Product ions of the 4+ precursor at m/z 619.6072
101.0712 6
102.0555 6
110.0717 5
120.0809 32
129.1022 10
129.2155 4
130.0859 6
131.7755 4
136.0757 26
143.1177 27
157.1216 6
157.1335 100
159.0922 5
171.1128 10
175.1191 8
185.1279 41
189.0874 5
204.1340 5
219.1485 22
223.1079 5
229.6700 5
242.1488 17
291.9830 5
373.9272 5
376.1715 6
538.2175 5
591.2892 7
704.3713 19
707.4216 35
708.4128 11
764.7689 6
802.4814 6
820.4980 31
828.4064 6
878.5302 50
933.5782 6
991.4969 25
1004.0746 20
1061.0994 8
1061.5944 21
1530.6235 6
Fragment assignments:
m/z 175.1191: y1 +R
m/z 707.4216: y6
m/z 820.4980: y7 +L
m/z 933.5782: y8 +I
m/z 878.5302: y15++
m/z 1061.0994: y18++ +DSY
m/z 185.1279: b2 +AL
m/z 242.1488: b3 +G
m/z 802.4814: y7-H2O
m/z 157.1335: a2
m/z 143.1177: internal-LG-CO
m/z 171.1128: internal-LG
m/z 101.0712: Imm-Q
m/z 120.0809: Imm-F
m/z 136.0757: Imm-Y
Peptide: ALGLDSYPVRTLQQILSAFKVR
Certainty: 90%
Mods: none
Molecular formula: C113H187N31O31
Intensity explained: 64%
Protein match: Uncharacterized protein FLJ43738 (Q6ZUG5)
Protein positions: 233-254
Organism: Homo sapiens
Measured neutral mass: 2474.400 Da
Residues the ladder does not order: A1-L2, D5-Y7, P8-Q14, S17-V21

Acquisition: Taxon: Homo sapiens. The sample: material: ejaculated spermatozoa. The digesting enzyme was trypsin. Acquired with HCD fragmentation.